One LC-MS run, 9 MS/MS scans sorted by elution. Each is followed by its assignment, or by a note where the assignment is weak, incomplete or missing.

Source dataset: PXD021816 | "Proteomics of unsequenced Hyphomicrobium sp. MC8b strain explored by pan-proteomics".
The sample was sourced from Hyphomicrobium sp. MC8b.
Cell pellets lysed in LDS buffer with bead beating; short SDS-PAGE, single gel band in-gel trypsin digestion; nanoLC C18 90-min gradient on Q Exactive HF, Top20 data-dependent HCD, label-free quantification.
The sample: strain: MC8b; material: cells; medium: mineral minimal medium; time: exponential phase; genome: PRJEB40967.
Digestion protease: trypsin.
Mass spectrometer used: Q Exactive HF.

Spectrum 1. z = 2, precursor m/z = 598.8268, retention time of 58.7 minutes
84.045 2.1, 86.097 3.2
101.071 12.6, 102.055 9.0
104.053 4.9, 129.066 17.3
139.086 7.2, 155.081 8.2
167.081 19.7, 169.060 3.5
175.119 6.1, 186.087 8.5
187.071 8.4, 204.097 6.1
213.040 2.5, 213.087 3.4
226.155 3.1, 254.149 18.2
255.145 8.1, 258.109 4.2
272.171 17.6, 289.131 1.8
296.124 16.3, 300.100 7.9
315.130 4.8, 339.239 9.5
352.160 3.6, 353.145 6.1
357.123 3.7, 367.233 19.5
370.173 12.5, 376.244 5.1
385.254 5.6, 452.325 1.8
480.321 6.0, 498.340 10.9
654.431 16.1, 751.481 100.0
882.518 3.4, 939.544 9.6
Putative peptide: no confident match
Measured neutral mass: 1195.639 Da

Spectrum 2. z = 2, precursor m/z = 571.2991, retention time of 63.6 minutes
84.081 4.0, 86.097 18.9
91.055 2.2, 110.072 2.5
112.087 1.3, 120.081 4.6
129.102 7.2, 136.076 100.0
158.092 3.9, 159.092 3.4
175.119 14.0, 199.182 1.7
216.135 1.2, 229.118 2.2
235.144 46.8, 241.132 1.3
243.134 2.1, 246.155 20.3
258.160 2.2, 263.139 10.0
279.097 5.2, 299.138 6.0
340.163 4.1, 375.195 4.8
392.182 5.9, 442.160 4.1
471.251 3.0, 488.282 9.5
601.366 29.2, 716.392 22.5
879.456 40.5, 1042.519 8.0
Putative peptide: no confident match
Measured neutral mass: 1140.584 Da

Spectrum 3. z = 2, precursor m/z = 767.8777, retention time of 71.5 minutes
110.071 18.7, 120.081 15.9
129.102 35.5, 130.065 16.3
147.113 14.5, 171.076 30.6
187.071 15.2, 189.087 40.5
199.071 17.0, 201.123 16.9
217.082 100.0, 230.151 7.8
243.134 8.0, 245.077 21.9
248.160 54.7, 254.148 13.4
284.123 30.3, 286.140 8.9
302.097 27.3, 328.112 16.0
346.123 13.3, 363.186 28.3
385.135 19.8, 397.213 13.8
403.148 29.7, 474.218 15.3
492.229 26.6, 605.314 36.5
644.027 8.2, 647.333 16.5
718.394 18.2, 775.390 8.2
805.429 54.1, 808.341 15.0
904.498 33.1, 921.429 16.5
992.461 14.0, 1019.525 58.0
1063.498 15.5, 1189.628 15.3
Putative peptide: no confident match
Measured neutral mass: 1533.741 Da

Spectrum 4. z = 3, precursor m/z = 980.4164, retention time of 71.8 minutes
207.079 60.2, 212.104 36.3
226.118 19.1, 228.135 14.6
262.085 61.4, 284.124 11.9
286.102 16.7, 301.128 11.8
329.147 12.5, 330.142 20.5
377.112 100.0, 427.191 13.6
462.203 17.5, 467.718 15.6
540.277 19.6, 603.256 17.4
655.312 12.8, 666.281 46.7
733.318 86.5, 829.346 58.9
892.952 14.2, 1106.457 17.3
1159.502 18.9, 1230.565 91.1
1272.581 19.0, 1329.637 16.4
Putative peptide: TC(+57.02)DIKDPSQNINWTC(+57.02)PEGGGGPNYAGM (0.90)
Molecular formula: C122H183N35O44S3
Theoretical neutral mass: 2938.2320 Da
Cleavages seen: 7 of 26
Measured neutral mass: 2938.227 Da
Ion assignments:
| m/z | ion |
|---|---|
| 207.079 | y2 |
| 212.104 | int(PN) |
| 228.135 | int(NI) |
| 262.085 | b2 |
| 284.124 | int(PEG) |
| 301.128 | int(NW) |
| 330.142 | int(SQN) |
| 377.112 | b3 |
| 427.191 | int(PSQN) |
| 540.277 | int(PSQNI) |
| 733.318 | b6 |
| 1106.457 | y12 |
| 1159.502 | b10 |
| 1272.581 | b11 |

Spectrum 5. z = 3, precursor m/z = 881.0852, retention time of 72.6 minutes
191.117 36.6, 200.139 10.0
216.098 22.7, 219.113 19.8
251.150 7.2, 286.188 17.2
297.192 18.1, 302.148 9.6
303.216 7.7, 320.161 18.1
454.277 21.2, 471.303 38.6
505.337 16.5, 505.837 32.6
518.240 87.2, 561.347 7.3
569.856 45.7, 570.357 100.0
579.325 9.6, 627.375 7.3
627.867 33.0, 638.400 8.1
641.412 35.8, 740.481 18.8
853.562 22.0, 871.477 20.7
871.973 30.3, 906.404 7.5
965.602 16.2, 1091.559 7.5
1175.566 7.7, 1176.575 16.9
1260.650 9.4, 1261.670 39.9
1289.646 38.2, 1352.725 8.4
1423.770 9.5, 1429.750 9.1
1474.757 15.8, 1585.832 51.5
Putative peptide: SQLHLPHYNWATLDDM(+15.99)ALPGGC(+57.02)K isolated at M+1 (0.30) or something unlisted (0.70)
Measured neutral mass: 2640.234 Da (M+1 peak)
Ion assignments:
| m/z | ion |
|---|---|
| 216.098 | b2 |
| 518.240 | y5 |
| 579.325 | b5 |

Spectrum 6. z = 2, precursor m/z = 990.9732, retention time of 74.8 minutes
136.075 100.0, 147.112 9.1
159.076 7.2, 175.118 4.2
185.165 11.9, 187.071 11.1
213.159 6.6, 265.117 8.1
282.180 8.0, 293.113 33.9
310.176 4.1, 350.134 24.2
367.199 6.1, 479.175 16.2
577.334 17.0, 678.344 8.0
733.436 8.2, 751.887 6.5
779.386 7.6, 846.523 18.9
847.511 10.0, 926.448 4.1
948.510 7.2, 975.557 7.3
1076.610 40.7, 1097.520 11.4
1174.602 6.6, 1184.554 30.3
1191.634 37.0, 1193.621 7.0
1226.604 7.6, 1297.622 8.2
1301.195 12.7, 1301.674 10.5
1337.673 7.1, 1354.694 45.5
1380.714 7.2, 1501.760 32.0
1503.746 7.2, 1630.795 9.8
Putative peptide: DAYDFYDNELRPLGYK isolated at M+2 (0.85) or something unlisted (0.15)
Molecular formula: C91H127N21O29
Theoretical neutral mass: 1977.9109 Da
Cleavages seen: 9 of 15
Measured neutral mass: 1979.932 Da (M+2 peak)
Ion assignments:
| m/z | ion |
|---|---|
| 136.075 | imm. Y |
| 147.112 | y1 |
| 159.076 | a2 |
| 187.071 | b2 |
| 310.176 | y2 |
| 350.134 | b3 |
| 367.199 | y3 |
| 577.334 | y5 |
| 733.436 | y6 |
| 846.523 | y7 |
| 975.557 | y8 |

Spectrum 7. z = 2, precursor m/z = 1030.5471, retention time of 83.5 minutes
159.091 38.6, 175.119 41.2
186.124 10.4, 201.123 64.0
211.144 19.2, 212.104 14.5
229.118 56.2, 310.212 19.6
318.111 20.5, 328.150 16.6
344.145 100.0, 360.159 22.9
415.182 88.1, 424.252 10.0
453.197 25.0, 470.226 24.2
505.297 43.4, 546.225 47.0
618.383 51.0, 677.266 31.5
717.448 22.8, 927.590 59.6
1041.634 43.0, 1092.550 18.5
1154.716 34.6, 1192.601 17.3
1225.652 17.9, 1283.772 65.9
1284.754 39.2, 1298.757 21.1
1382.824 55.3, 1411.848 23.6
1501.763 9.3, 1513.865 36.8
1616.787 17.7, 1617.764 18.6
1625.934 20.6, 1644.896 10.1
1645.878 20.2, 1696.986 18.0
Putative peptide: DLDAMMVEINPLVITKEK isolated at M+1 (0.99)
Molecular formula: C90H155N21O29S2
Theoretical neutral mass: 2058.0741 Da
Cleavages seen: 12 of 17
Measured neutral mass: 2059.080 Da (M+1 peak)
Ion assignments:
| m/z | ion |
|---|---|
| 201.123 | a2 |
| 211.144 | int(PL) |
| 212.104 | int(NP) |
| 229.118 | b2 |
| 310.212 | int(PLV) |
| 318.111 | int(DAM) |
| 344.145 | b3 |
| 360.159 | int(MVE) |
| 415.182 | b4 |
| 424.252 | int(NPLV) |
| 505.297 | y4 |
| 546.225 | b5 |
| 618.383 | y5 |
| 677.266 | b6 |
| 717.448 | y6 |
| 927.590 | y8 |
| 1041.634 | y9 |
| 1154.716 | y10 |
| 1283.772 | y11 |
| 1382.824 | y12 |
| 1513.865 | y13 |
| 1644.896 | y14 |

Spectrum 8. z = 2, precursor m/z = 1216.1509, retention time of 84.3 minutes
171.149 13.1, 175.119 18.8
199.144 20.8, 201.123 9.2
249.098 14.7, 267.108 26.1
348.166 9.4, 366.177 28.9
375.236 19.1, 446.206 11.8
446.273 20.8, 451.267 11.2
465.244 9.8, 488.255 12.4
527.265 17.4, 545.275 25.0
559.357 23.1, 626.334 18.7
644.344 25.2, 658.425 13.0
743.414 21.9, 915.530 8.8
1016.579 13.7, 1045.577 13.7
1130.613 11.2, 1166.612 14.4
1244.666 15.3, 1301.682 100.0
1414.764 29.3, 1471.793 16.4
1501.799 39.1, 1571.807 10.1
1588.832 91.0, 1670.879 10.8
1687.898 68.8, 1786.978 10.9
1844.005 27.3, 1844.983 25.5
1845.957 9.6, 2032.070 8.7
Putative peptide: VVVTGMGVVSSIGNS(+27.99)TQEVLASLR (0.30) or VVVTGMGVVS(+27.99)SIGNSTQEVLASLR (0.30) or VVVTGMGVVSS(+27.99)IGNSTQEVLASLR (0.30) or something unlisted (0.10)
The doubt is over which residue is modified.
Measured neutral mass: 2430.287 Da
Ion assignments (top candidate):
| m/z | ion |
|---|---|
| 171.149 | a2 |
| 175.119 | y1 |
| 199.144 | b2 |
| 375.236 | y3 |
| 446.273 | y4 |
| 559.357 | y5 |
| 626.334 | b7-H2O |
| 644.344 | b7 |
| 658.425 | y6 |
| 743.414 | b8 |
| 915.530 | y8 |
| 1016.579 | y9 |
| 1166.612 | y23^2 |
| 1571.807 | y15-H2O |
| 1670.879 | y16-H2O |
| 1844.983 | y18 |

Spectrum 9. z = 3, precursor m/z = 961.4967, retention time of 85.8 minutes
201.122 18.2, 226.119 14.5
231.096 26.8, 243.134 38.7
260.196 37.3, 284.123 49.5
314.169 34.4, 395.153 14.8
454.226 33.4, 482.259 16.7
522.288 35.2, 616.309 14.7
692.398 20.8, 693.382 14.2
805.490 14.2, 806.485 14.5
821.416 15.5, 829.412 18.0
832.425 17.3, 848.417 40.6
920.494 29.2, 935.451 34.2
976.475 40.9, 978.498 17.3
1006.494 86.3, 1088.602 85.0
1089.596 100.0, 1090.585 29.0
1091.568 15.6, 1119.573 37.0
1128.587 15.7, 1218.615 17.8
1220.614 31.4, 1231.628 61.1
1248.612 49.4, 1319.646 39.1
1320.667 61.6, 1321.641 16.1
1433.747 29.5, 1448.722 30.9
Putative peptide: VRTYGDGVSALEALTEEPADLGIFDIK isolated at M+3 (0.90)
Molecular formula: C128H203N31O44
Theoretical neutral mass: 2878.4600 Da
Cleavages seen: 12 of 26
Measured neutral mass: 2881.468 Da (M+3 peak)
Ion assignments:
| m/z | ion |
|---|---|
| 260.196 | y2 |
| 284.123 | int(PAD) |
| 314.169 | int(ALE) |
| 454.226 | int(PADLG) |
| 522.288 | y4 |
| 616.309 | b12-NH3^2 |
| 692.398 | y6 |
| 805.490 | y7 |
| 848.417 | b8 |
| 920.494 | y8 |
| 935.451 | b9 |
| 978.498 | a10 |
| 1006.494 | b10 |
| 1088.602 | y10 |
| 1089.596 | y10 M+1 |
| 1119.573 | b11 |
| 1220.614 | a12 |
| 1248.612 | b12 |
| 1319.646 | b13 |